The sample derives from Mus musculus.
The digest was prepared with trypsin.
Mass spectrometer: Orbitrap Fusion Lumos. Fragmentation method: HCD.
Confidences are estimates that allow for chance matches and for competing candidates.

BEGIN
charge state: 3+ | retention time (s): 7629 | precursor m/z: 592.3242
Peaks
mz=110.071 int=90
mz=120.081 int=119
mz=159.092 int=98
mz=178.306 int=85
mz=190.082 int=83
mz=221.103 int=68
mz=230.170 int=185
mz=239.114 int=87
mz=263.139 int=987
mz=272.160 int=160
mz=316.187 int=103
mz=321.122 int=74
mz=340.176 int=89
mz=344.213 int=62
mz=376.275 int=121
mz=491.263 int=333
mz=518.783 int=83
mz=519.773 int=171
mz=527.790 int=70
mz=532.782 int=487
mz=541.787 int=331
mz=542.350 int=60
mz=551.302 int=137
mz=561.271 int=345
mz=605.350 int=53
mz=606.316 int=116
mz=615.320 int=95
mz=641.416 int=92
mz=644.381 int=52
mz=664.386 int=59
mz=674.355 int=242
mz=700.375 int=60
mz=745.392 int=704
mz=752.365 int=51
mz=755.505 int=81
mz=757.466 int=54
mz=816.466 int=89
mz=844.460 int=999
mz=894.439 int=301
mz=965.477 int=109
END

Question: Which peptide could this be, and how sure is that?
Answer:
1. (tmt)-DTDIAVHTFLGIPF 99%

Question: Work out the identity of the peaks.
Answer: 110.071 (immonium H); 120.081 (immonium F); 221.103 (internal HT-18); 230.170 (tag ion); 239.114 (internal HT); 263.139 (y2); 491.263 (b7(2+)); 532.782 (b8-18(2+)); 541.787 (b8(2+)); 551.302 (y10(2+)); 561.271 (b3); 606.316 (b9-18(2+)); 615.320 (b9(2+)); 674.355 (b4); 700.375 (b11(2+)); 745.392 (b5); 816.466 (a6); 844.460 (b6)

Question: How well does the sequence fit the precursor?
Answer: Calculated m/z 592.3241 implies an error of +0.2 ppm.